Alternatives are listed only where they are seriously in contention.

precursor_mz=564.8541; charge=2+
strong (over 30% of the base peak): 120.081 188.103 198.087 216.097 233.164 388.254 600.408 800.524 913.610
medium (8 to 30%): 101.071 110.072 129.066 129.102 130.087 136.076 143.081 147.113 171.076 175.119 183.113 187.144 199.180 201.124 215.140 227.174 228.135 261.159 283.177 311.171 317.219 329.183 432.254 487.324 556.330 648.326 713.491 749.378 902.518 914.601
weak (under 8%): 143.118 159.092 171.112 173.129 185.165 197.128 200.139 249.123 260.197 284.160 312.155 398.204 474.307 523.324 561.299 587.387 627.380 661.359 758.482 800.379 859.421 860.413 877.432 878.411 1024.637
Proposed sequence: NTISLLVAGLK
Est. probability: 0.99
Lower-ranked matches: none close
PTMs: none; Chemical formula: C51H93N13O15; Calculated monoisotopic mass: 1127.6914 Da; Precursor mass error: +2.0 ppm; Explained intensity: 60%; Bonds covered: 9 of 10; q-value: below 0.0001; Taxon: Homo sapiens; Observed mass: 1127.694 Da
Labelled peaks:
- 800.524: y8
- 188.103: a2
- 216.097: b2
- 913.610: y9
- 600.408: y6
- 388.254: y4
- 198.087: b2-H2O
- 487.324: y5
- 129.102: y1-H2O
- 311.171: b3-H2O
- 317.219: y3
- 713.491: y7
- 228.135: internal-VAG
- 147.113: y1
- 187.144: internal-TI-CO
- 201.124: internal-IS
- 199.180: internal-LL-CO
- 130.087: y1-NH3
- 129.066: internal-AG
- 329.183: b3
- 101.071: internal-AG-CO
- 183.113: internal-IS-H2O
- 215.140: internal-TI
- 227.174: internal-LL
- 197.128: internal-TI-H2O
- 171.112: internal-VA
- 143.118: internal-VA-CO
- 173.129: internal-IS-CO
- 398.204: b4-H2O
- 312.155: b3-NH3
- 260.197: y2

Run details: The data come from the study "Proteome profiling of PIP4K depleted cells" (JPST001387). Sample: Homo sapiens. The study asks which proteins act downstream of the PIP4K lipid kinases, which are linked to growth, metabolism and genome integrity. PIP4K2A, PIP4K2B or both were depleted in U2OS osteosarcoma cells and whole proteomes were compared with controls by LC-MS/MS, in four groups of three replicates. Sample details: strain: U2OS; material: cells. Digestion of the proteins employed trypsin. The instrument was Q Exactive.